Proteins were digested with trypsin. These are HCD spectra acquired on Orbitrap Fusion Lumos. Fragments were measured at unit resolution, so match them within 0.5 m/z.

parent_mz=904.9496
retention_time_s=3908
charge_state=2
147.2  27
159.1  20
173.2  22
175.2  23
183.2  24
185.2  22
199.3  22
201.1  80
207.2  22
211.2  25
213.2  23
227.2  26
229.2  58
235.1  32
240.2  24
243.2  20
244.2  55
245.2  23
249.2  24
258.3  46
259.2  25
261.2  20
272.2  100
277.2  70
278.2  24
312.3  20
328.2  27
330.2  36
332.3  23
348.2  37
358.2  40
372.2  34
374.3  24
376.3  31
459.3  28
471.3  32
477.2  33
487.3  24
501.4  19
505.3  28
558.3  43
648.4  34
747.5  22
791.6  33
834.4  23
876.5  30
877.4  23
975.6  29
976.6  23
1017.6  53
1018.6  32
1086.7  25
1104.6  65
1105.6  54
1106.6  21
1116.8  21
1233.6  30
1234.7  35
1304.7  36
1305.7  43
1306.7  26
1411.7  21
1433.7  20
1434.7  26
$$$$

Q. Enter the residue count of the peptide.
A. 15 amino acid residues.

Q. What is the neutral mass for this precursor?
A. That works out to 1807.885 Da: (m/z − 1.00728) × 2.

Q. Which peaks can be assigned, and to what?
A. y1 at 147.2; a2 at 201.1; b2-18 at 211.2; y2-17 at 227.2; b2 at 229.2; y2 at 244.2; a3 at 348.2; b3-18 at 358.2; y3 at 372.2; b3 at 376.3; a4 at 477.2; b4-18 at 487.3; y4 at 501.4; b4 at 505.3; b5-18 at 558.3; y5 at 648.4; y6 at 747.5; b7 at 834.4; y7 at 876.5; y8 at 975.6; y8 isotope at 976.6; y9-18 at 1086.7; y9 at 1104.6; y9 isotope at 1105.6; y10 at 1233.6; y11 at 1304.7; y12 at 1433.7

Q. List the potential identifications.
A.
  EVFEAEEVEVFEKPK: 0.99

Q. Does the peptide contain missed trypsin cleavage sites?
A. No site was missed.

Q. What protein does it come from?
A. Titin (TTN, Q8WZ42), residues 11350 to 11364.